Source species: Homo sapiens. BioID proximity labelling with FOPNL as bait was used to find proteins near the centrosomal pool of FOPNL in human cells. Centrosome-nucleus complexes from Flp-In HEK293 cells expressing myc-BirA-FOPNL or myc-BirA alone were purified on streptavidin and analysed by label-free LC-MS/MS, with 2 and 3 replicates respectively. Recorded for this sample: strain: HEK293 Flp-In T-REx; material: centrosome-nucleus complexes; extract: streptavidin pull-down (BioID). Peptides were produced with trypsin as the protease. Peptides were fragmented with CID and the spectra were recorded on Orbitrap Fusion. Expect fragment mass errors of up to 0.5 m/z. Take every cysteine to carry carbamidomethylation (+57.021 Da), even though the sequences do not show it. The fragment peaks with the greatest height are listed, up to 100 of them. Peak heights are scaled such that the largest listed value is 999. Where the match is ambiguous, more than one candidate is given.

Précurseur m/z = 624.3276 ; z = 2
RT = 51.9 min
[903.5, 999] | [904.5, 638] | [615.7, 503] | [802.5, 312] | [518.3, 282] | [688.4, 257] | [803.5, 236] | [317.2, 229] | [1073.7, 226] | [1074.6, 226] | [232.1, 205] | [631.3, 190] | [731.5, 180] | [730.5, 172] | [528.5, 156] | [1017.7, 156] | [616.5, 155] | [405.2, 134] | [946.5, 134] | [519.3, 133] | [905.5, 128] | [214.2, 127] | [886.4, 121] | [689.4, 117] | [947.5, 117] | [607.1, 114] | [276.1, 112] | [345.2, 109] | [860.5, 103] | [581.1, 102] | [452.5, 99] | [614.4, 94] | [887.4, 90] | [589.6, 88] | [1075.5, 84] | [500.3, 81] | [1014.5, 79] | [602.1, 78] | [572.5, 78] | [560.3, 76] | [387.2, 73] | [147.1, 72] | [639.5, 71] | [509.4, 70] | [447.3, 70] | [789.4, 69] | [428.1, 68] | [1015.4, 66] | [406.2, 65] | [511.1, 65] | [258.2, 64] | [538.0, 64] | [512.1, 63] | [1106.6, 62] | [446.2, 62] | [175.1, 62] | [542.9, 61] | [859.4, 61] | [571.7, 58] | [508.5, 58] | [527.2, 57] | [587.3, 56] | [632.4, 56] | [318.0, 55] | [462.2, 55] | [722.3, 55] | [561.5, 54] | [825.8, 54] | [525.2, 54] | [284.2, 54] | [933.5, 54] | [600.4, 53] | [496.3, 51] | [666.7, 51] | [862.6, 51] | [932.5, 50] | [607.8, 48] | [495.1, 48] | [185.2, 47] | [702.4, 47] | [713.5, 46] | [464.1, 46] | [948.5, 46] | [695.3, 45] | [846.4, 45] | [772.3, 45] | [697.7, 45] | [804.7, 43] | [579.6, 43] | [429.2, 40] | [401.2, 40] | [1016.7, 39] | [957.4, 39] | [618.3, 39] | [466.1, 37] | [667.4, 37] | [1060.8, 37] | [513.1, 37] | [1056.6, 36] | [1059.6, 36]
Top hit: SSGLTNGIIEEK
Probability: 99%
Modified residues: none
Calculated monoisotopic mass: 1246.6405 Da
Precursor error: +0.1 ppm
Intensity explained: 52%
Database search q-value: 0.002
Precursor neutral mass: 1246.641 Da
Specificity: one end was not made by the enzyme
Order taken from the database: E11-K12
Marked peaks: 175.1 [b2] | 214.2 [b3-H2O] | 232.1 [b3] | 258.2 [y2-H2O] | 276.1 [y2] | 317.2 [a4] | 345.2 [b4] | 387.2 [y3-H2O] | 405.2 [y3] | 446.2 [b5] | 452.5 [y8++] | 500.3 [y4-H2O] | 518.3 [y4] | 560.3 [b6] | 581.1 [y11++] | 614.4 [y5-NH3] | 615.7 [precursor-H2O++] | 631.3 [y5] | 632.4 [y5 13C] | 688.4 [y6] | 689.4 [y6 13C] | 702.4 [a8] | 730.5 [b8] | 802.5 [y7] | 886.4 [y8-NH3] | 903.5 [y8] | 904.5 [y8 13C] | 1056.6 [y10-NH3] | 1073.7 [y10]